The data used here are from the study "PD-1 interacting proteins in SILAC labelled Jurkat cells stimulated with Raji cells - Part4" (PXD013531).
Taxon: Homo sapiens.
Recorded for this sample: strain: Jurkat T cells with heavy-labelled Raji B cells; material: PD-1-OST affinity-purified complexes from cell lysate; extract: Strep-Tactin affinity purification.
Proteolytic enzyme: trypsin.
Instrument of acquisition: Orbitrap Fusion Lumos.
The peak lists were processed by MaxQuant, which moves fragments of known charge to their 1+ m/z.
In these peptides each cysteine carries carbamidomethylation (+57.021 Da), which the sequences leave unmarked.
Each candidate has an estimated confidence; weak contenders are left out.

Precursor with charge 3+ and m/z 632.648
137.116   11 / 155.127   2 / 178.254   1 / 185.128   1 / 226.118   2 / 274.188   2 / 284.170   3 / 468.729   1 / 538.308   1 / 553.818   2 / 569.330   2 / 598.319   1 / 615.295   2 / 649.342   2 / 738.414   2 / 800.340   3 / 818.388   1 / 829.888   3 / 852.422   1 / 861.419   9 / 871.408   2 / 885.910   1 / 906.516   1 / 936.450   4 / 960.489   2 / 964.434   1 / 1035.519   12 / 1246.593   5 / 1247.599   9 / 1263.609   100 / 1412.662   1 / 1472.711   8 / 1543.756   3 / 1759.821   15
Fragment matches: 155.127 y1 +K[+8.0142] | 284.170 y2 +E | 800.340 y6 | 936.450 y7 +K[+8.0142] | 468.729 y7++ | 1035.519 y8 +V | 1247.599 y10 +PD | 1472.711 y12 +PQ | 1543.756 y13 +A | 829.888 y14++ +D | 1759.821 y15 +T | 649.342 b6 | 861.419 b8 +PD | 960.489 b9 +V | 871.408 b15++ | 137.116 y1-H2O | 615.295 y10-H2O++
Sequence: K[+8.0142]TDAPQPDVK[+8.0142]EEEEEK[+8.0142]
Certainty: near certain, 99%
Modifications: a heavy SILAC label on K1, a heavy SILAC label on K10 and a heavy SILAC label on K16
Chemical formula: C60[13C]18H126N14[15N]6O33
Calculated monoisotopic mass: 1894.9222 Da
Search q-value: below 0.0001
From protein: Calnexin (CANX, P27824)
Organism: Homo sapiens
Neutral mass: 1894.922 Da